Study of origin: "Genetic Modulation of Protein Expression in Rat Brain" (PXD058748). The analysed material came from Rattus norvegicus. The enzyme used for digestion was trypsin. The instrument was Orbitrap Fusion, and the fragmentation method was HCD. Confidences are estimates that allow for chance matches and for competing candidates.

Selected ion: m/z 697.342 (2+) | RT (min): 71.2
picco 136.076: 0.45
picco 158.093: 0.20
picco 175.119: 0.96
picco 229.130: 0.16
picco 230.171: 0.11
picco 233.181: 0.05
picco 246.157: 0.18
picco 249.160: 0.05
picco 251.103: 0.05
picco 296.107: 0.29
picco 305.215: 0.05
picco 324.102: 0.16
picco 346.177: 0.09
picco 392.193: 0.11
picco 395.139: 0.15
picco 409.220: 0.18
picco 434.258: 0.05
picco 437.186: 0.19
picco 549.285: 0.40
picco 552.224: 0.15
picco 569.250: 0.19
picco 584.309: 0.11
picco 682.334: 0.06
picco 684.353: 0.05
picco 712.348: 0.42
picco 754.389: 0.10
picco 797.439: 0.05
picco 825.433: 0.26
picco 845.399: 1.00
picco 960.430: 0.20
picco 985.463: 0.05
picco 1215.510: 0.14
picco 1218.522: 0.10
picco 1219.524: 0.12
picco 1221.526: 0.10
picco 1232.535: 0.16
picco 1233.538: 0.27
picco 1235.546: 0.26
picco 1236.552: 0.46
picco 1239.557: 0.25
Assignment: [TMTpro]-EDYIC[Carbamidomethyl]YAR (very strong, 99%)
Modifications: a TMTpro tag on the N-terminus and carbamidomethylation on C5; Formula: C55[13C]7H93N13[15N]2O19S; Calculated monoisotopic mass: 1392.6668 Da; Bond coverage: 7 of 7; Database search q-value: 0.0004; Measured neutral mass: 1392.669 Da; Stretches of unproven order: none
Labelled peaks: 136.076 (imm. Y), 158.093 (y_1-NH3), 175.119 (y_1), 229.130 (y_2-NH3), 246.157 (y_2), 296.107 (internal C[Carbamidomethyl]Y-CO), 305.215 (cleaved tag), 324.102 (internal C[Carbamidomethyl]Y), 392.193 (y_3-NH3), 395.139 (internal C[Carbamidomethyl]YA), 409.220 (y_3), 434.258 (b_1), 437.186 (internal YIC[Carbamidomethyl]), 549.285 (b_2), 552.224 (y_4-NH3), 569.250 (y_4), 682.334 (y_5), 684.353 (a_3), 712.348 (b_3), 797.439 (a_4), 825.433 (b_4), 845.399 (y_6), 960.430 (y_7), 985.463 (b_5)